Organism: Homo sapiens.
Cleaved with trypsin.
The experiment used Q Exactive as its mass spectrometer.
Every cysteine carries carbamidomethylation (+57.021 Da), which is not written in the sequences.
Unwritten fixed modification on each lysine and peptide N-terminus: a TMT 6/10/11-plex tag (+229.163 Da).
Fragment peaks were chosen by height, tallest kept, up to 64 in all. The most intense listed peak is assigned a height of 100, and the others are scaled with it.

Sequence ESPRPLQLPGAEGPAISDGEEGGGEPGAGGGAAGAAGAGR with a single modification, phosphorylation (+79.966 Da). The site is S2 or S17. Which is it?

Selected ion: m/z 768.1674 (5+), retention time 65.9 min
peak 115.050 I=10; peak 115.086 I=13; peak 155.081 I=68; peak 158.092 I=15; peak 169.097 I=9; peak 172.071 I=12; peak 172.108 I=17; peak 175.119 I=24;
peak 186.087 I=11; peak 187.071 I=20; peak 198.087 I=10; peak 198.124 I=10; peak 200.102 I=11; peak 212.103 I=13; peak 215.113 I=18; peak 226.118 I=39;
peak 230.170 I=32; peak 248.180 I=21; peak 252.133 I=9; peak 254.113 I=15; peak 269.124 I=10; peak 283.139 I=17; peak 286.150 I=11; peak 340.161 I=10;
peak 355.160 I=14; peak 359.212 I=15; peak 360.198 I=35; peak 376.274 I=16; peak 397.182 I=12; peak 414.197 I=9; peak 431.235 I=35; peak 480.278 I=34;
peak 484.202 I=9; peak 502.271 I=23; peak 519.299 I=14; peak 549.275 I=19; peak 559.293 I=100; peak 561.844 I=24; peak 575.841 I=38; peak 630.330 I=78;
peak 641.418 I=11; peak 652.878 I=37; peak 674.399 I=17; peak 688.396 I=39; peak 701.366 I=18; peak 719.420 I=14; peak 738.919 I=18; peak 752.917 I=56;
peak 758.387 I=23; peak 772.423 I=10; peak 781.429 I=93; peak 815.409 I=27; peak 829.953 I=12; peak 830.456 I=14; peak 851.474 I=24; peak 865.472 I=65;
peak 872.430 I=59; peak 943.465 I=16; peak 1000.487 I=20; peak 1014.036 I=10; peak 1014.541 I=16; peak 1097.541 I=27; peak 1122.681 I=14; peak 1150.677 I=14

ESPRPLQLPGAEGPAIS[Phospho]DGEEGGGEPGAGGGAAGAAGAGR, with S17 as the site. For b_12++ at 752.917, b_13++ at 781.429 and b_15++ at 865.472, S17 gives a match and placement on S2 gives none.

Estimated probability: 0.99
Ions assigned: 559.293 (y_7), 781.429 (b_13++), 630.330 (y_8), 155.081 (int PG), 865.472 (b_15++), 872.430 (y_12), 752.917 (b_12++), 226.118 (int PGA), 688.396 (b_11++), 575.841 (b_8++), 652.878 (b_10++), 360.198 (y_4), 431.235 (y_5), 230.170 (tag ion), 815.409 (y_11), 1097.541 (y_15), 175.119 (y_1), 758.387 (y_10), 502.271 (y_6), 1000.487 (y_14), 187.071 (int EG), 549.275 (y_15++), 215.113 (y_2-NH3), 701.366 (y_9), 283.139 (int PGAG), 1014.541 (b_18-H3PO4++ iso1), 943.465 (y_13), 359.212 (b_1), 158.092 (y_1-NH3), 830.456 (b_14++ iso1), 519.299 (b_7++), 1122.681 (a_8), 1150.677 (b_8), 355.160 (int PGAE), 397.182 (int PGAGGG), 172.071 (int GGG), 829.953 (b_14++), 200.102 (int GAA), 286.150 (y_3-NH3), 186.087 (int GAG), 340.161 (int PGAGG), 115.050 (int GG), 1014.036 (b_18-H3PO4++), 772.423 (b_13-H2O++), 169.097 (int PA)